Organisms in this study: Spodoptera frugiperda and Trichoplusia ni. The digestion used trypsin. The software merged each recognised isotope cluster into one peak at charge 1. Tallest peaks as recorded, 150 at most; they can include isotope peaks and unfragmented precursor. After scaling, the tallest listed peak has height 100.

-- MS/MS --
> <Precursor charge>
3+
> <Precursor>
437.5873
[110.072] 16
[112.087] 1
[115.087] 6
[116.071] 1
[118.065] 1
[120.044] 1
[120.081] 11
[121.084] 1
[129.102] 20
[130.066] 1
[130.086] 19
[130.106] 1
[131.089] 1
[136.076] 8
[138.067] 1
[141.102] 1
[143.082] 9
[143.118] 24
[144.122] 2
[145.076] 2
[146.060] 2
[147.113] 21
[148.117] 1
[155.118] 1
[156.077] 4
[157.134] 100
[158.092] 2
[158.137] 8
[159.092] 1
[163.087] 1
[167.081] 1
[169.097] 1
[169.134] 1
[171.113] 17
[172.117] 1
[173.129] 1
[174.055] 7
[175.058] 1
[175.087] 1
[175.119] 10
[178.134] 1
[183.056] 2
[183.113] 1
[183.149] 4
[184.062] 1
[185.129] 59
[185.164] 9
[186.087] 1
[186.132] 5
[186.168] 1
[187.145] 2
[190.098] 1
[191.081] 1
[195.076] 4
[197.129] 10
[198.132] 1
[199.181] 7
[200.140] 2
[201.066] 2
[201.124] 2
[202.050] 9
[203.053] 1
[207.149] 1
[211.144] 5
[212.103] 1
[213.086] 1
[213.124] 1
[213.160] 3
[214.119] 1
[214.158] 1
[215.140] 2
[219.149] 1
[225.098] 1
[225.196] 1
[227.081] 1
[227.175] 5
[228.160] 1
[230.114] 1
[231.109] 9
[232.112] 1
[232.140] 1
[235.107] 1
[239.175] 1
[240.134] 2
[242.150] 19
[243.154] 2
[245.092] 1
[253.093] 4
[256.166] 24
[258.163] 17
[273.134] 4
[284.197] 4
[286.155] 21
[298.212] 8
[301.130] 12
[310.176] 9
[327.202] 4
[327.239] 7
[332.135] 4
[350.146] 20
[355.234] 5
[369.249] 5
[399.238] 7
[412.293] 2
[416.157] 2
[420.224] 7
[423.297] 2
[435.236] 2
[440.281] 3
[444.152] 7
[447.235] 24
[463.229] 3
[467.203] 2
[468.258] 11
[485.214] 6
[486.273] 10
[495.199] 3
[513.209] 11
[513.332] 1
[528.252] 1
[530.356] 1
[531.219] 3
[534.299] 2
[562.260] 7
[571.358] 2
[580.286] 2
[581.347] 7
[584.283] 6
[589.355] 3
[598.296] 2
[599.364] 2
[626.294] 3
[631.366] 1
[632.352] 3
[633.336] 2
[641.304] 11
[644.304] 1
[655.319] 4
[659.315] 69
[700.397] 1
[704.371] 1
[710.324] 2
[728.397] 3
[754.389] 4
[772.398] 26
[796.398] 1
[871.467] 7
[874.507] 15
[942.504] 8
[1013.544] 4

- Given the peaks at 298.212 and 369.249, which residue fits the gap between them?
  Gap 71.037: alanine (A), residue mass 71.037.

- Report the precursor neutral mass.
  It is 1309.740 Da, since (m/z − 1.00728) × 3 gives that value.

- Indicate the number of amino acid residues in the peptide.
  Residues: 12.

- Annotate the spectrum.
  147.11 is y(1) +K; 310.18 is y(2) +Y; 447.24 is y(3) +H; 562.26 is y(4) +D; 659.32 is y(5) +P; 772.40 is y(6) +L; 871.47 is y(7) +V; 942.50 is y(8) +A; 1013.54 is y(9) +A; 185.13 is b(2) +AL; 298.21 is b(3) +L; 369.25 is b(4) +A; 129.10 is y(1)-H2O; 130.09 is y(1)-NH3; 641.30 is y(5)-H2O; 754.39 is y(6)-H2O; 157.13 is a(2); 115.09 is internal-AA-CO; 143.08 is internal-AA; 143.12 is internal-AV-CO; 171.11 is internal-AV; 183.15 is internal-LP-CO; 185.16 is internal-VL-CO; 199.18 is internal-LL-CO; 211.14 is internal-LP; 213.09 is internal-PD; 213.16 is internal-VL; 225.10 is internal-DH-CO; 227.18 is internal-LL; 242.15 is internal-AAV; 253.09 is internal-DH; 256.17 is internal-LAA; 273.13 is internal-HY-CO; 284.20 is internal-AVL; 301.13 is internal-HY; 350.15 is internal-PDH; 355.23 is internal-LAAV; 416.16 is internal-DHY; 463.23 is internal-LPDH; 513.21 is internal-PDHY; 110.07 is immonium H; 136.08 is immonium Y; 130.11 is y(1)-H2O 13C; 131.09 is y(1)-NH3 13C; 144.12 is internal-AV-CO 13C; 148.12 is y(1) 13C; 158.14 is a(2) 13C; 172.12 is internal-AV 13C; 186.13 is b(2) 13C; 186.17 is internal-VL-CO 13C; 243.15 is internal-AAV 13C

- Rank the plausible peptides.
  1. ALLAAVLPDHYK - 99%

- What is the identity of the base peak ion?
  Peak at m/z 157.134, assigned a(2): the first 2 residues (AL), charge 1+, minus CO.

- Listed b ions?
  b2, b3 and b4.

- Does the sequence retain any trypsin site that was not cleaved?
  No missed cleavages.